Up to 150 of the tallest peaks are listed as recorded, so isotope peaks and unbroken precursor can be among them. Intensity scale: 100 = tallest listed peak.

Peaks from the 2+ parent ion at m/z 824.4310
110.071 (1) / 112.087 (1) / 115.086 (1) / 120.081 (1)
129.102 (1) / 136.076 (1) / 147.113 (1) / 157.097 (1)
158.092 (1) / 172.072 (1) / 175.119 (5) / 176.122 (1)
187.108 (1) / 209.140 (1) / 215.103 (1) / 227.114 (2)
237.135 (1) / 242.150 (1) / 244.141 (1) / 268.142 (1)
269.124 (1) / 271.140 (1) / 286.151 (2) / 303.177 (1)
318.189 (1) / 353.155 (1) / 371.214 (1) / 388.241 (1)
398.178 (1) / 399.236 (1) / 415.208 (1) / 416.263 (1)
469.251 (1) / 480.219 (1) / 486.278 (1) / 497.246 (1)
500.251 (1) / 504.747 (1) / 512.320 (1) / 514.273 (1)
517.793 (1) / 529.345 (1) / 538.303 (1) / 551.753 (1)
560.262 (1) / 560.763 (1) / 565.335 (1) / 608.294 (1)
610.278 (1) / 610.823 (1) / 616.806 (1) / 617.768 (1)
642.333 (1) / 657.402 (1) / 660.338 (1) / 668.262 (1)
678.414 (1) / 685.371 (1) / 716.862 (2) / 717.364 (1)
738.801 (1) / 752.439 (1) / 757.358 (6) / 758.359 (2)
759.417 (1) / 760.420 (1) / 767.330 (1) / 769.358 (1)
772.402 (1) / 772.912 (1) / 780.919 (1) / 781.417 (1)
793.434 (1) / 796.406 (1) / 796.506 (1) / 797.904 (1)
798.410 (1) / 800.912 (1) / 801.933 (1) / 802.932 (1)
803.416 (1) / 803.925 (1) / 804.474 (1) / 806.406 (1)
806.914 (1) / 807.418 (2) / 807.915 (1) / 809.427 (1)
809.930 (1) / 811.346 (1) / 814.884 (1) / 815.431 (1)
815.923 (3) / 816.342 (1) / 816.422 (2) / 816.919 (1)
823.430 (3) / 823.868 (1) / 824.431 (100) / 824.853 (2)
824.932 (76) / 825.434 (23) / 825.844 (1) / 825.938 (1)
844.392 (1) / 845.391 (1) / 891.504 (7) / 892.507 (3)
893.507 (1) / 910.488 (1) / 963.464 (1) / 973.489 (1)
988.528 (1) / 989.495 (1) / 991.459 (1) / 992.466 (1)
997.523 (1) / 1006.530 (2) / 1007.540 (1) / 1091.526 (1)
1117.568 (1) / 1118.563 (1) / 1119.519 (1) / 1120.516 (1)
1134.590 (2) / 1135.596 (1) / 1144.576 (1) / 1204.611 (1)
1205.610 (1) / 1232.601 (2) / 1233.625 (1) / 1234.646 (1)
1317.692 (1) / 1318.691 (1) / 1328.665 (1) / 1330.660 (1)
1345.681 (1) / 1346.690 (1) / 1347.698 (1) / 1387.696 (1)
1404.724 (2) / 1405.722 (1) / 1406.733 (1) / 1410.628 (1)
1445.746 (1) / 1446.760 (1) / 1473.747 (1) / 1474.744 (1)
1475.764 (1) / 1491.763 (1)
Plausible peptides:
* SRGNVQDSFQLIQR [0.99]
Calculated monoisotopic mass: 1646.8489 Da; Mass error: -0.9 ppm; Backbone bonds with an ion: 12 of 13; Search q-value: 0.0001; From protein: Methionine--tRNA ligase (metG, A0A857DEP2); Protein positions: 299-312; Measured neutral mass: 1646.847 Da; Residues the ladder does not order: G3-N4
Matched peaks: 175.119 is y1 | 303.177 is y2 | 416.263 is y3 | 529.345 is y4 | 657.402 is y5 | 804.474 is y6 | 891.504 is y7 | 1006.530 is y8 | 1134.590 is y9 | 1404.724 is y12 | 780.919 is y13^2 | 244.141 is b2 | 415.208 is b4 | 514.273 is b5 | 642.333 is b6 | 757.358 is b7 | 844.392 is b8 | 991.459 is b9 | 1119.519 is b10 | 560.262 is b10^2 | 1232.601 is b11 | 616.806 is b11^2 | 1345.681 is b12 | 1473.747 is b13 | 158.092 is y1-NH3 | 286.151 is y2-NH3 | 399.236 is y3-NH3 | 512.320 is y4-NH3 | 988.528 is y8-H2O | 989.495 is y8-NH3 | 1117.568 is y9-NH3 | 1387.696 is y12-NH3 | 772.402 is y13-NH3^2 | 227.114 is b2-NH3 | 398.178 is b4-NH3 | 497.246 is b5-NH3 | 551.753 is b10-NH3^2 | 608.294 is b11-NH3^2 | 1328.665 is b12-NH3 | 486.278 is a5 | 963.464 is a9 | 1091.526 is a10 | 1204.611 is a11 | 1317.692 is a12 | 1445.746 is a13 | 815.431 is p-H2O^2 | 815.923 is p-NH3^2 | 824.431 is p^2 | 172.072 is GN internal | 242.150 is QL internal | 271.140 is GNV internal | 112.087 is Imm-R-NH3 | 120.081 is Imm-F | 176.122 is y1 isotope | 560.763 is b10^2 isotope | 758.359 is b7 isotope | 781.417 is y13^2 isotope | 816.422 is p-NH3^2 isotope | 816.919 is p-NH3^2 2nd isotope | 824.932 is p^2 isotope | 825.434 is p^2 2nd isotope | 825.938 is p^2 3rd isotope | 845.391 is b8 isotope | 892.507 is y7 isotope | 893.507 is y7 2nd isotope | 992.466 is b9 isotope | 1007.540 is y8 isotope | 1118.563 is y9-NH3 isotope | 1120.516 is b10 isotope | 1135.596 is y9 isotope | 1205.610 is a11 isotope | 1318.691 is a12 isotope | 1346.690 is b12 isotope | 1347.698 is b12 2nd isotope | 1405.722 is y12 isotope | 1406.733 is y12 2nd isotope | 1446.760 is a13 isotope | 1474.744 is b13 isotope

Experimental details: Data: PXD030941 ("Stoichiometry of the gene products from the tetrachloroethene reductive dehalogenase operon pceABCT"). The sample originates from Dehalobacter restrictus. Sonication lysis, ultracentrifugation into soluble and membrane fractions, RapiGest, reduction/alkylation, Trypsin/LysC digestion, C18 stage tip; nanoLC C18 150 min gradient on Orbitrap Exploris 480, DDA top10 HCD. The sample was digested using trypsin. MS/MS on Orbitrap Exploris 480, fragmentation by HCD.